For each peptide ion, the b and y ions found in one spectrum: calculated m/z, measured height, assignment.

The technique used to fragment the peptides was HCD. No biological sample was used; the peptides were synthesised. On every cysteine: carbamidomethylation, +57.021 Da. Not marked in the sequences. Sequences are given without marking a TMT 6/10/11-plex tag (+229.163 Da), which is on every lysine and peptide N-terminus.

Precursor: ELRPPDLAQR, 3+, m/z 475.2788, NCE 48
(175.1190 93%) y1
(303.1775 9%) y2
(314.7026 12%) b3^2
(350.1928 6%) y6^2
(359.2128 100%) b1
(363.2290 6%) b4^2
(374.2146 16%) y3
(398.7192 6%) y7^2
(411.7554 3%) b5^2
(469.2689 88%) b6^2
(472.2969 34%) b2
(487.2987 70%) y4
(525.8109 7%) b7^2
(533.3118 4%) y9^2
(561.3295 2%) b8^2
(602.3256 18%) y5
(628.3979 3%) b3
(699.3784 27%) y6
(796.4312 27%) y7
(937.5305 6%) b6

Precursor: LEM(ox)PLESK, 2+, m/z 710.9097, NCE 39
(343.2543 54%) b1
(376.2757 27%) y1
(401.7472 2%) y5^2
(463.3078 57%) y2
(472.2969 100%) b2
(592.3503 27%) y3
(619.3323 13%) b3
(705.4344 8%) y4
(802.4872 76%) y5
(829.4691 2%) b5
(949.5226 2%) y6
(958.5117 3%) b6
(1045.5437 2%) b7
(1078.5652 2%) y7

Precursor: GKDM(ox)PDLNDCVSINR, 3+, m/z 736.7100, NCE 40
(175.1190 25%) y1
(287.1917 4%) b1
(289.1619 6%) y2
(322.7284 2%) b2^2
(380.2419 100%) b3^2
(402.2459 5%) y3
(453.7596 6%) b4^2
(489.2780 11%) y4
(559.7994 12%) b6^2
(588.3464 7%) y5
(616.3415 3%) b7^2
(673.3629 2%) b8^2
(730.8764 6%) b9^2
(748.3770 42%) y6
(759.4765 12%) b3
(810.8917 2%) b10^2
(863.4040 10%) y7
(977.4469 11%) y8
(1090.5310 28%) y9
(1205.5579 4%) y10
(1302.6107 13%) y11

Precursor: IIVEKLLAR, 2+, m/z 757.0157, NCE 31
(175.1190 65%) y1
(246.1561 14%) y2
(343.2543 88%) b1
(359.2401 10%) y3
(415.2947 18%) y5^2
(456.3383 39%) b2
(472.3242 7%) y4
(529.3502 5%) y7^2
(555.4067 20%) b3
(577.8993 7%) b6^2
(634.4413 13%) b7^2
(669.9599 28%) b8^2
(684.4493 31%) b4
(829.5821 38%) y5
(958.6247 26%) y6
(1041.7073 10%) b5
(1057.6931 45%) y7
(1154.7913 11%) b6
(1170.7771 100%) y8
(1267.8754 16%) b7
(1338.9125 45%) b8

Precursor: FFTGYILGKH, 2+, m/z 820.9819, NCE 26
(156.0768 10%) y1
(377.2386 27%) b1
(513.3347 6%) y2
(524.3070 17%) b2
(570.3561 24%) y3
(625.3547 11%) b3
(682.3762 6%) b4
(683.4402 17%) y4
(743.4471 100%) b9^2
(796.5242 10%) y5
(845.4395 14%) b5
(958.5236 17%) b6
(1016.6090 8%) y7
(1071.6077 11%) b7
(1117.6567 14%) y8
(1264.7251 15%) y9

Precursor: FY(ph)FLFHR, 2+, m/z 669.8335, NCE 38
(175.1190 100%) y1
(312.1779 32%) y2
(377.2386 18%) b1
(459.2463 15%) y3
(572.3303 5%) y4
(582.7777 5%) b6^2
(620.2683 15%) b2
(719.3987 7%) y5
(767.3367 29%) b3
(880.4208 42%) b4
(962.4284 7%) y6
(1027.4891 38%) b5
(1164.5481 14%) b6

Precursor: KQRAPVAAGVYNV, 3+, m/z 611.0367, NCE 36
(118.0863 5%) y1
(232.1292 18%) y2
(395.1925 4%) y3
(436.2975 2%) b3^2
(471.8161 2%) b4^2
(569.8767 5%) b6^2
(640.9138 10%) b8^2
(669.4245 100%) b9^2
(718.9587 98%) b10^2
(800.4904 33%) b11^2
(857.5118 19%) b12^2
(1337.8418 1%) b9

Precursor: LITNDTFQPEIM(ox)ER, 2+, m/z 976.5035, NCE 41
(175.1190 43%) y1
(304.1616 13%) y2
(343.2543 100%) b1
(456.3383 43%) b2
(557.3860 16%) b3
(564.2810 1%) y4
(671.4290 9%) b4
(698.3141 2%) y11^2
(786.4559 46%) b5
(887.5035 25%) b6
(1034.5720 14%) b7
(1162.6306 14%) b8

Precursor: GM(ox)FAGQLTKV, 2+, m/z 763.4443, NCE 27
(287.1917 8%) b1
(434.2271 12%) b2
(475.3441 27%) y2
(576.3918 25%) y3
(581.2955 18%) b3
(652.3326 26%) b4
(689.4759 15%) y4
(704.9048 100%) b9^2
(817.5345 7%) y5
(837.4127 18%) b6
(874.5559 25%) y6
(945.5930 16%) y7
(950.4967 15%) b7
(1051.5444 5%) b8
(1092.6615 12%) y8

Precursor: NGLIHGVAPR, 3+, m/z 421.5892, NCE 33
(175.1190 12%) y1
(272.1717 8%) y2
(318.6824 65%) y6^2
(343.2088 12%) y3
(344.2131 6%) b1
(375.2245 1%) y7^2
(382.7345 13%) b5^2
(401.2346 40%) b2
(411.2452 15%) b6^2
(442.2773 16%) y4
(460.7794 4%) b7^2
(496.2979 3%) b8^2
(499.2987 100%) y5
(514.3187 85%) b3
(627.4027 39%) b4
(636.3576 20%) y6
(749.4417 2%) y7

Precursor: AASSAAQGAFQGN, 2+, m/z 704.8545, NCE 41
(133.0608 3%) y1
(301.2073 13%) b1
(372.2444 14%) b2
(459.2765 16%) b3
(546.3085 39%) b4
(617.3456 100%) b5
(688.3827 52%) b6
(816.4413 31%) b7
(873.4628 38%) b8
(944.4999 22%) b9

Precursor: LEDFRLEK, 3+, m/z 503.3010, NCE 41
(343.2543 18%) b1
(376.2757 27%) y1
(387.7554 4%) y4^2
(445.7503 7%) b5^2
(461.2896 100%) y5^2
(472.2969 24%) b2
(505.3183 26%) y2
(518.8030 3%) y6^2
(566.8137 2%) b7^2
(583.3243 4%) y7^2
(587.3238 92%) b3
(618.4024 32%) y3
(734.3922 7%) b4

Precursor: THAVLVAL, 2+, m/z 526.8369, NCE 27
(132.1019 2%) y1
(203.1390 8%) y2
(302.2074 2%) y3
(319.6948 33%) b4^2
(376.2368 100%) b5^2
(425.7710 44%) b6^2
(461.2896 20%) b7^2
(468.2768 1%) b2
(539.3139 4%) b3
(638.3823 11%) b4
(751.4664 11%) b5
(850.5348 5%) b6

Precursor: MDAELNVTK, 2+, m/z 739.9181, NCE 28
(361.2107 34%) b1
(376.2757 66%) y1
(476.2376 100%) b2
(477.3234 55%) y2
(547.2748 21%) b3
(576.3918 23%) y3
(676.3173 52%) b4
(690.4348 36%) y4
(789.4014 30%) b5
(803.5188 41%) y5
(903.4443 31%) b6
(932.5614 17%) y6
(1002.5128 21%) b7
(1003.5985 52%) y7
(1118.6255 23%) y8